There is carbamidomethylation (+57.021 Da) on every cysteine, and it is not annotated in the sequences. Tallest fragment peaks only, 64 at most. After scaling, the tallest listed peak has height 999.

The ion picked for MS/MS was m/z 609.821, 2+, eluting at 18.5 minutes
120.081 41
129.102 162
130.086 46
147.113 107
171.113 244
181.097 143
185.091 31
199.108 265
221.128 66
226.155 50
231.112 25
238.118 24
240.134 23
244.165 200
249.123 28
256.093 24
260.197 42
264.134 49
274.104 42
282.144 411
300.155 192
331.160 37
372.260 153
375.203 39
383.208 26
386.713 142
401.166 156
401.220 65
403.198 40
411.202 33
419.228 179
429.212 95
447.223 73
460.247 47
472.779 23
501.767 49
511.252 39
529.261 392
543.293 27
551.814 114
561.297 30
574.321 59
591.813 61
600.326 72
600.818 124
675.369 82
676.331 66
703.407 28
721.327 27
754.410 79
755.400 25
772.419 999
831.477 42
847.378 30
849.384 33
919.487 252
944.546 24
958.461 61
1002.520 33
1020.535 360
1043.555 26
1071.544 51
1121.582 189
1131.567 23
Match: PTTFPTSDKPK (0.99)
Modifications: none
Elemental formula: C55H87N13O18
Matched intensity: 82%
Cleavages seen: 9 of 10
Precursor neutral mass: 1217.627 Da
Annotated peaks: imm F at 120.08, y1-H2O at 129.10, y1-NH3 at 130.09, y1 at 147.11, a2 at 171.11, b2-H2O at 181.10, b2 at 199.11, TF-CO internal at 221.13, y2-H2O at 226.16, TF-H2O internal at 231.11, y2 at 244.17, TF internal at 249.12, b3-H2O at 282.14, b3 at 300.16, SDK internal at 331.16, y3 at 372.26, y7++ at 386.71, PTSD internal at 401.17, a4 at 419.23, b4-H2O at 429.21, b4 at 447.22, y8++ at 460.25, y9-H2O++ at 501.77, PTSDK internal at 529.26, y10++ at 561.30, y5 at 574.32, prec-H2O++ at 600.82, y6 at 675.37, y7-H2O at 754.41, y7 at 772.42, b8 at 847.38, y8 at 919.49, y9-H2O at 1002.52, y9 at 1020.54, y10 at 1121.58

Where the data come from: Frag. method: HCD. The peptides are synthetic standards.